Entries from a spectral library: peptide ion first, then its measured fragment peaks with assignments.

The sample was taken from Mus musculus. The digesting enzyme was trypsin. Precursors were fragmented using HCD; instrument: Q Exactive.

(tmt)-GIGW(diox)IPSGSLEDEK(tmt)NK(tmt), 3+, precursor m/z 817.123
110.07, int 70
124.09, int 289
174.06, int 85
176.16, int 75
188.16, int 78
230.17, int 999 whole tag
259.20, int 78 a1
287.19, int 188 b1
301.24, int 75
329.24, int 224
372.28, int 166 a2
376.28, int 278 y1
393.23, int 108
400.28, int 144 b2
424.29, int 133 y3^2+
428.31, int 128
442.25, int 437
457.30, int 66 b3
470.76, int 345
474.32, int 254
479.81, int 70 y4-H2O^2+
488.81, int 412 y4^2+
489.36, int 70
513.30, int 69
527.30, int 96
546.33, int 102 y5^2+
647.37, int 133 a4
675.37, int 512 b4
732.41, int 219
760.46, int 208 a5
784.99, int 125
785.49, int 134
788.45, int 220 b5
831.46, int 222 y11^2+
1141.67, int 61
1142.67, int 67
1146.62, int 102
1147.62, int 147
1507.79, int 55
1661.93, int 68
Estimated confidence: 90%

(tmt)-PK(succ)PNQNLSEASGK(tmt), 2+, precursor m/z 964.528
110.07, int 17
176.16, int 30
186.15, int 27
188.16, int 75
212.10, int 28
230.17, int 999 whole tag
313.24, int 60
340.16, int 35 int. PNQ
376.28, int 99 y1
385.26, int 30
386.26, int 683
427.32, int 110
433.30, int 165 y2
454.20, int 31 int. PNQN
455.32, int 221
520.33, int 149 y3
527.34, int 103 a2
537.33, int 32 b2-H2O
555.33, int 357 b2
591.37, int 205 y4
666.42, int 37
702.40, int 16 y5-H2O
720.41, int 51 y5
807.44, int 153 y6
835.96, int 17
865.99, int 47
906.01, int 60
906.51, int 85
914.52, int 342
920.53, int 70 y7
955.52, int 17 parent-H2O^2+
956.02, int 38 parent-NH3^2+
1008.53, int 16 b6
1034.57, int 82 y8
1145.60, int 36 y9-NH3
1356.70, int 64 y11-NH3
1373.72, int 253 y11
1670.90, int 31
1671.91, int 39
1772.92, int 17
Estimated confidence: 90%